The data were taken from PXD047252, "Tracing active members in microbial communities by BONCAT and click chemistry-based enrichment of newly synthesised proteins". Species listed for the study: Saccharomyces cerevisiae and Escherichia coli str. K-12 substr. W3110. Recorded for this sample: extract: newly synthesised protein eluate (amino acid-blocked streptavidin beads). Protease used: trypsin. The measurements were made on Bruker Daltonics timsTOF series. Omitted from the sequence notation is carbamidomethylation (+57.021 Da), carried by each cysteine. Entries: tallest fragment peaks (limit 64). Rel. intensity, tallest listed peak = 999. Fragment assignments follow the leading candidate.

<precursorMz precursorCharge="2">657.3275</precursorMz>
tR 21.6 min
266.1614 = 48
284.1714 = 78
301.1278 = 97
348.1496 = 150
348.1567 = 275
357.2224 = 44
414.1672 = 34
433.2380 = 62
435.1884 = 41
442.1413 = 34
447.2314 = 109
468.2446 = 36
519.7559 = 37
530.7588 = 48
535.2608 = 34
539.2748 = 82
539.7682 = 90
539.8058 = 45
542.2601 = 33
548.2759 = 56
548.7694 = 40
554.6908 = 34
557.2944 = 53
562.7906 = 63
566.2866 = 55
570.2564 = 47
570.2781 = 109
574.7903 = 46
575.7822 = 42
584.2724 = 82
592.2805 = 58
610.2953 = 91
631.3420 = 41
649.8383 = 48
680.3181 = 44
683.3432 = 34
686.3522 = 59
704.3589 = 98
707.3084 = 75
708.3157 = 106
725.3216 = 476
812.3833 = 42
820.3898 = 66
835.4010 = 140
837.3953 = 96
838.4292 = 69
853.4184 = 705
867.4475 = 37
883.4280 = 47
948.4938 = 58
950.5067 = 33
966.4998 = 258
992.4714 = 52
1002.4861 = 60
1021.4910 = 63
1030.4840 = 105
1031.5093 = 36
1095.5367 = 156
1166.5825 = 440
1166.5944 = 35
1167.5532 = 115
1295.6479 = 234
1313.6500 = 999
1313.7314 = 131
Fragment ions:
284.1714	y2
447.2314	y3
610.2953	y4
725.3216	y5
853.4184	y6
966.4998	y7
1095.5367	y8
548.2759	y8^2
1166.5825	y9
348.1567	b3
704.3589	b6
1030.4840	b8
1167.5532	b9
584.2724	b9^2
266.1614	y2-18
707.3084	y5-18
835.4010	y6-18
948.4938	y7-18
539.2748	y8-18^2
539.7682	y8-17^2
574.7903	y9-18^2
686.3522	b6-18
1002.4861	a8
1313.6500	p
301.1278	int YH
570.2564	int KDYY
Possible sequences: {"FAEIKDYYHK": "high, 99%"}
Elemental formula: C63H88N14O17 | Mass error: -3.6 ppm | Explained intensity: 68% | Cleavages seen: 9 of 9 | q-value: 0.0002 | Organism: Escherichia coli | Measured neutral mass: 1312.640 Da | Residues the ladder does not order: none